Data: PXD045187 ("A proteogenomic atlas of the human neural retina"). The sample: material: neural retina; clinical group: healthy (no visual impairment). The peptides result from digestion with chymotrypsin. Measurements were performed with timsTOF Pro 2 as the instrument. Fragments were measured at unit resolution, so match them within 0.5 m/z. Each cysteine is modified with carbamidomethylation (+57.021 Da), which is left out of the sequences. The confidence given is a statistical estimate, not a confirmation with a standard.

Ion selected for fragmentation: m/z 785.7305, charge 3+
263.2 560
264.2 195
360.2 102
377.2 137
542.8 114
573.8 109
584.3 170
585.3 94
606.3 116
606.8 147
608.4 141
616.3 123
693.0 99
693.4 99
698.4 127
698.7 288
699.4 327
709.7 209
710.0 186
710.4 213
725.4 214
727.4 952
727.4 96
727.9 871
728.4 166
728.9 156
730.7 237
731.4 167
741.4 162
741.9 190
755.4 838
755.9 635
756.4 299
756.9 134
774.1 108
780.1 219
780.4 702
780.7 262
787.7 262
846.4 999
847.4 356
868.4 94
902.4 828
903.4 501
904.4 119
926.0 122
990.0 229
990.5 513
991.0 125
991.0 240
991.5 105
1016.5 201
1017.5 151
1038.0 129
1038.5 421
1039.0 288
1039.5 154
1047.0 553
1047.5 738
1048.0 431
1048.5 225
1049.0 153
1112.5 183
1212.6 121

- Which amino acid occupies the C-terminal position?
  The residue is phenylalanine (F).

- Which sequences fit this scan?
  {"VEERSGEDPLVKGIPEDKNPF": "confident, 99%"}

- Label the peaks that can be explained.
  - y2, 263.2
- y3-NH3, 360.2
- y3, 377.2
- b5-NH3, 584.3
- b11++, 606.3
- b19+++ or b13++, 698.7
- y19+++, 710.0
- y13++, 727.4
- y6-H2O, 731.4
- b14++, 755.4
- p-H2O+++, 780.1
- y7, 846.4
- y7 isotope, 847.4
- b16++, 868.4
- b8, 902.4
- b8 isotope, 903.4
- b17++, 926.0
- b18++, 990.5
- y9, 1016.5
- y9 isotope, 1017.5
- b19++, 1047.5
- b10, 1112.5